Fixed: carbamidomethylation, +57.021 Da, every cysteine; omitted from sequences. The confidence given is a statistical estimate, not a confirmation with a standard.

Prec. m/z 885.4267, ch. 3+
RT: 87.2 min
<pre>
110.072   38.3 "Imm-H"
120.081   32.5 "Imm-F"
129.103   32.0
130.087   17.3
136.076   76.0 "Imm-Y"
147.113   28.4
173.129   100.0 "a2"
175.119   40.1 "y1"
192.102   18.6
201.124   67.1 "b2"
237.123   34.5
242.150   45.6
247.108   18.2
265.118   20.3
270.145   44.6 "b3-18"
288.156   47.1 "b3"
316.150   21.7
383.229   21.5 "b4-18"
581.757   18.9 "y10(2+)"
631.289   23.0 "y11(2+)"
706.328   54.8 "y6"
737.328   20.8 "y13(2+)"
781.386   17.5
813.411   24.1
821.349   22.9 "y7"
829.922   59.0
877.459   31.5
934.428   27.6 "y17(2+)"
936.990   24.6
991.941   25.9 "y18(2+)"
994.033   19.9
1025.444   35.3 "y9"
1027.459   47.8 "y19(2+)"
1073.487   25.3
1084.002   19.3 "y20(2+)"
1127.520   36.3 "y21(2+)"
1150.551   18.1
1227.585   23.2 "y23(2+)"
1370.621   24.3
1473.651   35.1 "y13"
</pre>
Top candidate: SLSLSLADSGHLPDVHGFN(+0.98)SYGSHR
ID confidence: firm
Next best: none
Mods: deamidation on N19
Elemental formula: C115H172N34O39
Calculated mass: 2653.2521 Da
Mass error: +2.3 ppm
Explained intensity: 64%
Organism: Homo sapiens
Residues the ladder does not order: S1-L2, S9-L12, P13-D14, G17-F18, S20-H24

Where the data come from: Taxonomy: Homo sapiens. The sample: material: saliva; clinical group: healthy; fraction: 6. Digestion enzyme: trypsin. Dissociation method: HCD.